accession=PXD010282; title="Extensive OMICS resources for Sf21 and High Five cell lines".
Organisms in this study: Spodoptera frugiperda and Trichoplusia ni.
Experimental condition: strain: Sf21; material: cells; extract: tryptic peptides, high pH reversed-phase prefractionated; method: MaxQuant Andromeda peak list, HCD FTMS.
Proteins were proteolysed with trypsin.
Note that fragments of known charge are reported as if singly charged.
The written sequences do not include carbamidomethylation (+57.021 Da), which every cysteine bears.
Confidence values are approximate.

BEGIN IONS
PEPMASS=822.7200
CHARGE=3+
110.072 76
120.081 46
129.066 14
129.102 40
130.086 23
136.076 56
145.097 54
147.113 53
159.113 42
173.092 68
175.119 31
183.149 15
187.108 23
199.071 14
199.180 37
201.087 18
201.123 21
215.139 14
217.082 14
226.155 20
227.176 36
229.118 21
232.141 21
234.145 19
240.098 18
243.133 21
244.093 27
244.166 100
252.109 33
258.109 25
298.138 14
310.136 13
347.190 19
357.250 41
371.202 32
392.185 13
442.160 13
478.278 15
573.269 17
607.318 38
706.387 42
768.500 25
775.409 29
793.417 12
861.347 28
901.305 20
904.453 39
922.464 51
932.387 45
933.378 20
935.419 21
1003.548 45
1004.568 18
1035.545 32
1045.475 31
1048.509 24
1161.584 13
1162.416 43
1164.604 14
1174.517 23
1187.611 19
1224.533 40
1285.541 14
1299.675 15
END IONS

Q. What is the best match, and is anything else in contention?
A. HNLLEVSELEQEIACQSDHSK
P(correct): 99%

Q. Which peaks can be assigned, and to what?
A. 147.113 y1; 234.145 y2; 371.202 y3; 573.269 y5; 861.347 y7; 932.387 y8; 1045.475 y9; 1174.517 y10; 252.109 b2; 478.278 b4; 607.318 b5; 706.387 b6; 793.417 b7; 922.464 b8; 1035.545 b9; 1164.604 b10; 129.102 y1-H2O; 130.086 y1-NH3; 1285.541 y11-NH3; 775.409 b7-H2O; 904.453 b8-H2O; 110.072 immonium H

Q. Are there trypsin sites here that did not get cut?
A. The peptide contains none.

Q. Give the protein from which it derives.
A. Vacuolar protein sorting-associated protein 45 (LOC118274551, A0A2H1V8P9, Spodoptera frugiperda), residues 349 to 369.